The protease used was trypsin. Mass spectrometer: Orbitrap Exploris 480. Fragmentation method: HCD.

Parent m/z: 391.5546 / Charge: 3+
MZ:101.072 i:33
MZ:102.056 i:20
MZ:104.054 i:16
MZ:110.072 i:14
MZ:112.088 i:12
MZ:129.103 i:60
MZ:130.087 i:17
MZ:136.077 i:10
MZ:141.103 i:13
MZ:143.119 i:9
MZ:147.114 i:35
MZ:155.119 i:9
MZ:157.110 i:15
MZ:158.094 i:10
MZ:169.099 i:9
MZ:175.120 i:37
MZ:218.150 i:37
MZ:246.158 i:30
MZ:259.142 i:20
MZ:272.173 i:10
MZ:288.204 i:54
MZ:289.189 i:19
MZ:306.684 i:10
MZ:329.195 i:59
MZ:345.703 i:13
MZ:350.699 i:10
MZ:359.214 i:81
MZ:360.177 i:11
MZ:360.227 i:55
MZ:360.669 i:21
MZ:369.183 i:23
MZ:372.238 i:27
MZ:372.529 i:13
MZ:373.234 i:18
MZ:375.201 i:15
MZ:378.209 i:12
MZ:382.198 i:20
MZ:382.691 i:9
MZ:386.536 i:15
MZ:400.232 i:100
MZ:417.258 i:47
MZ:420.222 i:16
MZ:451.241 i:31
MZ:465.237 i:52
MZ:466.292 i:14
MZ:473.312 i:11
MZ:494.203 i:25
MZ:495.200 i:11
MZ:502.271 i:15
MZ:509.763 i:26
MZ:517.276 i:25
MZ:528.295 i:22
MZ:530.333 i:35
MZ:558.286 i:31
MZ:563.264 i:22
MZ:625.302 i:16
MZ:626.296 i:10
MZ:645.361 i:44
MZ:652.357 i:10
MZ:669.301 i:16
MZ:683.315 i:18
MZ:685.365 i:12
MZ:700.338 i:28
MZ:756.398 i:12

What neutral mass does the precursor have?
1171.642 Da, which is the difference m/z − 1.00728 multiplied by 3.

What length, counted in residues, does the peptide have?
It contains 12 residues.

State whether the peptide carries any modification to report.
No modification to report.

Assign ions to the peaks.
147.11 = y1 +K, 218.15 = y2 +A, 289.19 = y3 +A, 360.23 = y4 +A, 473.31 = y5 +L, 530.33 = y6 +G, 645.36 = y7 +D, 329.20 = b3 +RTA, 400.23 = b4 +A, 528.30 = b5 +Q, 700.34 = b7 +DG, 129.10 = y1-H2O, 130.09 = y1-NH3, 756.40 = y8-NH3, 378.21 = y8-H2O++, 625.30 = b6-H2O, 626.30 = b6-NH3, 683.32 = b7-NH3, 372.24 = a4, 101.07 = immonium Q, 112.09 = immonium R-NH3

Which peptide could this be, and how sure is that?
RTAAQDGLAAAK
Estimated probability: 99%

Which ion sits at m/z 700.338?
The peak at m/z 700.338 is b7: the first 7 residues (RTAAQDG), charge 1+.

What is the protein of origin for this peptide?
UPF0210 protein DEACI_1811 (DEACI_1811, A0A8S0W2Z5), residues 178 to 189.